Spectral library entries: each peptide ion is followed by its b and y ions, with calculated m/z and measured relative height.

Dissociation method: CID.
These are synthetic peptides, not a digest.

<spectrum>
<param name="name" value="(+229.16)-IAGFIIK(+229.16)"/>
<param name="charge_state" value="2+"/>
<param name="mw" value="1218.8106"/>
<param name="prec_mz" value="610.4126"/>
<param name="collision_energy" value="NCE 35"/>
<mz>343.2543 375.2598 376.2757 414.2914 471.3128 489.3598 618.3813 731.4653 749.5123 806.5338 844.5494 877.5709</mz>
<RelativeIntensity>450 30 470 330 230 450 260 420 190 579 300 999</RelativeIntensity>
<annotation>"b1" "y4++" "y1" "b2" "b3" "y2" "b4" "b5" "y4" "y5" "b6" "y6"</annotation>
</spectrum>

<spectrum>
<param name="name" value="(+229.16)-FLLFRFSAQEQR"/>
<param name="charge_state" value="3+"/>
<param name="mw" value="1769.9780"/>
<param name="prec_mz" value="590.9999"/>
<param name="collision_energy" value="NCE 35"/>
<mz>175.1190 303.1775 316.1616 377.2386 432.2201 433.2118 453.7918 490.3227 511.2623 527.3260 560.2787 570.8420 584.7965 603.4067 606.3605 631.3158 641.3386 670.3898 697.8806 718.3478 734.9111 750.4752 798.9404 865.4163 1021.5174</mz>
<RelativeIntensity>20 280 20 80 30 10 130 170 20 30 60 110 130 140 40 70 30 210 100 70 999 40 240 90 30</RelativeIntensity>
<annotation>"y1" "y2" "y5++" "b1" "y3" "y7++" "b5++" "b2" "y8++" "b6++" "y4" "b7++" "y9++" "b3" "b8++" "y5" "y10++" "b9++" "y11++" "y6" "b10++" "b4" "b11++" "y7" "y8"</annotation>
</spectrum>

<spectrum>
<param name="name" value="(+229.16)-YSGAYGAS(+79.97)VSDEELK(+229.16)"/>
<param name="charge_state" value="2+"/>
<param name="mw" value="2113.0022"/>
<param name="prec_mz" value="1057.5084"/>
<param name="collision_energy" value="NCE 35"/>
<mz>376.2757 393.2336 480.2656 489.3598 537.2870 608.3242 618.4024 643.8076 672.3183 747.4450 753.8500 771.3875 789.3685 817.8793 828.4089 861.3953 862.4719 899.4460 949.5040 1048.5724 1066.4445 1165.5128 1215.5707 1252.5448 1286.6078 1343.6293 1367.5718 1496.6144 1506.6926 1577.7297 1625.6570 1634.7512 1721.7832 1738.7411</mz>
<RelativeIntensity>639 130 130 360 150 380 250 70 30 999 60 450 90 90 450 80 270 569 789 230 80 50 220 90 60 140 330 120 160 60 110 70 130 180</RelativeIntensity>
<annotation>"y1" "b1" "b2" "y2" "b3" "b4" "y3" "y9++" "y10++" "y4" "y11++" "b5" "y12++" "y13++" "b6" "y14++" "y5" "b7" "y6" "y7" "b8" "b9" "y8" "b10" "y9" "y10" "b11" "b12" "y11" "y12" "b13" "y13" "y14" "b14"</annotation>
</spectrum>

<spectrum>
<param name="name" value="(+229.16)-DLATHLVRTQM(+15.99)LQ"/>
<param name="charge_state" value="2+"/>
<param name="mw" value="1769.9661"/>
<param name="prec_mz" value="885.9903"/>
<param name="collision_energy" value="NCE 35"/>
<mz>345.1971 458.2812 529.3184 568.3429 618.8668 630.3660 682.8960 756.4137 767.4249 792.4033 812.9557 979.5774 1004.5557 1135.6785 1141.6146 1242.6624 1313.6995 1364.7848 1426.7834</mz>
<RelativeIntensity>312 187 187 62 31 187 343 500 312 219 999 219 156 94 125 125 62 62 156</RelativeIntensity>
<annotation>"b1" "b2" "b3" "b8++" "b9++" "b4" "b10++" "b11++" "b5" "y6" "b12++" "b7" "y8" "b8" "y9" "y10" "y11" "b10" "y12"</annotation>
</spectrum>

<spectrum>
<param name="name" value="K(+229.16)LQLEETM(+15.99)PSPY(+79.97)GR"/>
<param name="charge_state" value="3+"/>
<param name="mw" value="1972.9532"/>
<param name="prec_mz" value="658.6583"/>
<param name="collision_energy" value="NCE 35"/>
<mz>232.1404 238.0887 286.6151 300.2076 330.1311 356.7496 378.6574 421.2709 452.1751 471.3492 475.1701 485.7922 502.6990 536.3160 567.2203 572.2228 599.4078 609.8337 631.7416 688.2836 701.8761 712.4919 750.4025 752.3129 756.3076 808.8549 841.5345 871.9173 900.4280 903.3430 970.5771 1004.3907 1071.6248 1133.4333 1218.6602</mz>
<RelativeIntensity>10 10 40 20 30 30 310 50 90 130 90 160 120 270 100 330 170 969 549 30 120 90 40 50 999 30 130 50 100 110 60 70 60 20 120</RelativeIntensity>
<annotation>"y2" "y3++" "y4++" "b3++" "y5++" "b4++" "y6++" "b5++" "y7++" "b2" "y3" "b6++" "y8++" "b7++" "y9++" "y4" "b3" "b8++" "y10++" "y11++" "b10++" "b4" "b11++" "y12++" "y6" "y13++" "b5" "b12++" "b13++" "y7" "b6" "y8" "b7" "y9" "b8"</annotation>
</spectrum>

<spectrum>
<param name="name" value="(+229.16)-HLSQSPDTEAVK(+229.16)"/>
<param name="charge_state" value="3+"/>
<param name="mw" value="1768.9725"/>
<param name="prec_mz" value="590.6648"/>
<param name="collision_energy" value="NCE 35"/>
<mz>338.2156 348.2055 376.2757 388.7394 391.7216 440.2479 446.2529 475.3441 480.3132 494.7793 497.7614 538.2953 546.3813 548.2852 567.3452 602.3246 612.8065 648.3251 675.4238 695.4038 697.8593 702.3826 776.4716 782.4358 891.4985 988.5513</mz>
<RelativeIntensity>416 42 833 42 208 83 83 708 125 125 874 375 874 833 166 708 375 999 291 83 583 42 458 125 42 83</RelativeIntensity>
<annotation>"y4++" "b4++" "y1" "y5++" "b5++" "b6++" "y6++" "y2" "b2" "y7++" "b7++" "y8++" "y3" "b8++" "b3" "y9++" "b9++" "b10++" "y4" "b4" "b11++" "y11++" "y5" "b5" "y6" "y7"</annotation>
</spectrum>

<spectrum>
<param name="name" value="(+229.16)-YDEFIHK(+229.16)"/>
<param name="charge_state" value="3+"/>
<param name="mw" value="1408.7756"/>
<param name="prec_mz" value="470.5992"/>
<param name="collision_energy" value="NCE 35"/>
<mz>257.1710 313.7130 376.2757 387.2472 393.2336 451.7685 508.2605 509.2820 513.3347 517.7609 626.4187 637.3031 784.3715 897.4556</mz>
<RelativeIntensity>999 180 669 220 10 370 380 110 799 270 150 290 500 410</RelativeIntensity>
<annotation>"y2++" "y3++" "y1" "y4++" "b1" "y5++" "b2" "y6++" "y2" "b6++" "y3" "b3" "b4" "b5"</annotation>
</spectrum>